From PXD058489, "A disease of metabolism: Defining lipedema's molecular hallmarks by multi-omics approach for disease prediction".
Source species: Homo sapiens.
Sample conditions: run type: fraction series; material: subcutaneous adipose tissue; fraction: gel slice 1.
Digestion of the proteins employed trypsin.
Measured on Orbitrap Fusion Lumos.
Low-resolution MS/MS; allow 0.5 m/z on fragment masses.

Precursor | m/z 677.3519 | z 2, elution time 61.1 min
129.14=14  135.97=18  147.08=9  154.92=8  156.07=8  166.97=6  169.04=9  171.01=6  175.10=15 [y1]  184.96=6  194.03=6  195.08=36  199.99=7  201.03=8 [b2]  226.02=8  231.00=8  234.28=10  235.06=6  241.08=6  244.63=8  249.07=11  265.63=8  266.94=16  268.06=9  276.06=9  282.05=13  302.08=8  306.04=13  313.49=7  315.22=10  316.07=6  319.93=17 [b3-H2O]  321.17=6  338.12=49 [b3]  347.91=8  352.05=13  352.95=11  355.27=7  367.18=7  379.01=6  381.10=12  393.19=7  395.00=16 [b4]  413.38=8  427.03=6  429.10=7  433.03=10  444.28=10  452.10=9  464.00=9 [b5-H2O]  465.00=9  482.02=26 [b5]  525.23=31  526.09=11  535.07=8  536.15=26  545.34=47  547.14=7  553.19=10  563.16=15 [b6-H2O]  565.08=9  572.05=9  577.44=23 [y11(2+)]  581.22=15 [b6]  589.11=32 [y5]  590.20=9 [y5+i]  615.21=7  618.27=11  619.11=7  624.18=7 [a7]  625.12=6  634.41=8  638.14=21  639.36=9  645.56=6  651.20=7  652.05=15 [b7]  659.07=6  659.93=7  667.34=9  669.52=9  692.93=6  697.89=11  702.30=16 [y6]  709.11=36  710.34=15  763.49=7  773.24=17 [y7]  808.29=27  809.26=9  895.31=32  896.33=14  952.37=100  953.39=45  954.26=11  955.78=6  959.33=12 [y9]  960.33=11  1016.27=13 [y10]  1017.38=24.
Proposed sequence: AEHGSVALPAVM[Oxidation]R (near certain, 99%)
Elemental formula: C57H96N18O18S; Precursor mass error: +1.6 ppm; Explained intensity: 23%; Bonds covered: 8 of 12; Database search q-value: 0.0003; Protein's organism: Homo sapiens; Precursor neutral mass: 1352.689 Da; Order not fixed by the main ion series: A1-E2, P9-M12